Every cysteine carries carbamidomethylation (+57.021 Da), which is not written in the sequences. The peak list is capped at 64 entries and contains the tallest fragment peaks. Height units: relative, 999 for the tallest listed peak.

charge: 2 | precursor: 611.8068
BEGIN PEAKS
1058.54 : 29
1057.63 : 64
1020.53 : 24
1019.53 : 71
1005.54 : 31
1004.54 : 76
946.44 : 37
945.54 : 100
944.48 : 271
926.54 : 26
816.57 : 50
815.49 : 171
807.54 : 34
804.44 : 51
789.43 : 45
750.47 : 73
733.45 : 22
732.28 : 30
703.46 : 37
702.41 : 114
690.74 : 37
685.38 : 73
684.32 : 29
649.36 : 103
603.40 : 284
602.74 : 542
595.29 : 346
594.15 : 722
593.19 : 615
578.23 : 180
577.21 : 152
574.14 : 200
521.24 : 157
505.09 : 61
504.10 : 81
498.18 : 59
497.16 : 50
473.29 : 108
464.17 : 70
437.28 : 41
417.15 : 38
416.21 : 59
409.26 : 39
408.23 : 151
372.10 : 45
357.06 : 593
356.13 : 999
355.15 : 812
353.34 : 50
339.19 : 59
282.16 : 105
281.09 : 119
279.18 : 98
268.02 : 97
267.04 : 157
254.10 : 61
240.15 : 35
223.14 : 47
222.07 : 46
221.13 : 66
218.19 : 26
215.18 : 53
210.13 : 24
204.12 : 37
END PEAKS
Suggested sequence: (fo)-HIELQTGPDGK (strong)
Intensity explained: 27%
Protein match: Multifunctional protein URA2 (URA2, P07259)
Position in protein: 215-225
Organism: Saccharomyces cerevisiae
Precursor neutral mass: 1221.599 Da
Order not shown by the fragments: P8-D9, G10-K11
Ions assigned:
BEGIN PEAKS
1058.54 : 29 <unassigned>
1057.63 : 64 <y10>
1020.53 : 24 <b9 13C>
1019.53 : 71 <b9>
1005.54 : 31 <unassigned>
1004.54 : 76 <unassigned>
946.44 : 37 <unassigned>
945.54 : 100 <y9 13C>
944.48 : 271 <y9>
926.54 : 26 <y9-H2O>
816.57 : 50 <y8 13C>
815.49 : 171 <y8>
807.54 : 34 <b7>
804.44 : 51 <unassigned>
789.43 : 45 <b7-H2O>
750.47 : 73 <b6>
733.45 : 22 <unassigned>
732.28 : 30 <unassigned>
703.46 : 37 <y7 13C>
702.41 : 114 <y7>
690.74 : 37 <unassigned>
685.38 : 73 <y7-NH3>
684.32 : 29 <y7-H2O>
649.36 : 103 <b5>
603.40 : 284 <unassigned>
602.74 : 542 <precursor-H2O 2+>
595.29 : 346 <unassigned>
594.15 : 722 <unassigned>
593.19 : 615 <unassigned>
578.23 : 180 <unassigned>
577.21 : 152 <unassigned>
574.14 : 200 <unassigned>
521.24 : 157 <b4>
505.09 : 61 <unassigned>
504.10 : 81 <unassigned>
498.18 : 59 <unassigned>
497.16 : 50 <unassigned>
473.29 : 108 <y5>
464.17 : 70 <unassigned>
437.28 : 41 <unassigned>
417.15 : 38 <unassigned>
416.21 : 59 <y4>
409.26 : 39 <b3 13C>
408.23 : 151 <b3>
372.10 : 45 <unassigned>
357.06 : 593 <unassigned>
356.13 : 999 <unassigned>
355.15 : 812 <unassigned>
353.34 : 50 <unassigned>
339.19 : 59 <unassigned>
282.16 : 105 <unassigned>
281.09 : 119 <unassigned>
279.18 : 98 <b2>
268.02 : 97 <unassigned>
267.04 : 157 <unassigned>
254.10 : 61 <unassigned>
240.15 : 35 <unassigned>
223.14 : 47 <unassigned>
222.07 : 46 <unassigned>
221.13 : 66 <unassigned>
218.19 : 26 <unassigned>
215.18 : 53 <unassigned>
210.13 : 24 <unassigned>
204.12 : 37 <y2>
END PEAKS

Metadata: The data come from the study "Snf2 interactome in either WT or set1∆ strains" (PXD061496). The biological material was derived from Saccharomyces cerevisiae. Sample conditions: material: Snf2-GFP affinity purification; extract: GFP nanobody pull-down, in-gel trypsin digest. Protease: trypsin. The experiment used Orbitrap Fusion as its mass spectrometer. Low-resolution MS/MS; allow 0.5 m/z on fragment masses.